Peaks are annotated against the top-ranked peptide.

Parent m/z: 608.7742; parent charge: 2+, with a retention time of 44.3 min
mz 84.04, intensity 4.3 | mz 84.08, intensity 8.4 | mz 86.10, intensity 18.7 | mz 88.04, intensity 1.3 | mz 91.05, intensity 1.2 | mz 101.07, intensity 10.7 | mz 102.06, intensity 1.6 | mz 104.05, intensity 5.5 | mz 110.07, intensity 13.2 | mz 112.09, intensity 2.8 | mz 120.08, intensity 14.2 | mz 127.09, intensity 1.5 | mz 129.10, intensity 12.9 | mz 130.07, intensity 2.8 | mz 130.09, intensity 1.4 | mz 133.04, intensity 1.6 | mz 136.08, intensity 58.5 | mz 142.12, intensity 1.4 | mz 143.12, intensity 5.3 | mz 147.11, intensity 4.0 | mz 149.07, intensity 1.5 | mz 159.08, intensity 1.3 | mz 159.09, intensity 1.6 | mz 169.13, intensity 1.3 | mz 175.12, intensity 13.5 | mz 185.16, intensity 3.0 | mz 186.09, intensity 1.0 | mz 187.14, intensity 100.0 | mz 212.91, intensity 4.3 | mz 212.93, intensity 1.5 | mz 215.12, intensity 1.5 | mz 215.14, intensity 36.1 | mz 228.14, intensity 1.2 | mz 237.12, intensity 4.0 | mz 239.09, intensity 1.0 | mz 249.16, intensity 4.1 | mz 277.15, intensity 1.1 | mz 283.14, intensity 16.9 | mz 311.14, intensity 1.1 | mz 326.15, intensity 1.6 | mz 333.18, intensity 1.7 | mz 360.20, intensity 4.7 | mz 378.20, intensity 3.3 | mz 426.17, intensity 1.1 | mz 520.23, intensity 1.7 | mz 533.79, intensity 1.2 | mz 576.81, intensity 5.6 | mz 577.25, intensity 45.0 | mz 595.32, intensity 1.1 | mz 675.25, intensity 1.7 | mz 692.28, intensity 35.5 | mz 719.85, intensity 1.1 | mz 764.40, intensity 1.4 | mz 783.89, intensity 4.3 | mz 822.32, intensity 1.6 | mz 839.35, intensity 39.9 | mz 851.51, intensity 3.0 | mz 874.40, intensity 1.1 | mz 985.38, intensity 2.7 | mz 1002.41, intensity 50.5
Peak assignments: imm(Q-NH3) 84.04, imm(L/I) 86.10, imm(Q) 101.07, imm(R-NH3) 112.09, imm(F) 120.08, imm(C(cam)) 133.04, imm(Y) 136.08, y1 175.12, int. GQ 186.09, a2 187.14, b2 215.14, int. LY-CO 249.16, int. LY 277.15, int. YF-CO 283.14, int. YF 311.14, y3 360.20, b3 378.20, int. YFN[Deamidated] 426.17, y4 520.23, y5 577.25, y6-NH3 675.25, y6 692.28, y7-NH3 822.32, y7 839.35, y8-NH3 985.38, y8 1002.41
Assignment: TLYFN[Deamidated]GC[Carbamidomethyl]GQR (0.99)
Mods: deamidation on N5 and carbamidomethylation on C7; Formula: C52H77N15O17S; Theoretical neutral mass: 1215.5343 Da; Precursor error: -0.3 ppm; Bond coverage: 7 of 9; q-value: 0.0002; Order not fixed by the main ion series: T1-L2, G8-Q9

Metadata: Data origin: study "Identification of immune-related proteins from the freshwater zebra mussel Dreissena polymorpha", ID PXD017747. Sampled organism(s): Dreissena polymorpha. The protease here was trypsin. Spectra were acquired on Q Exactive HF.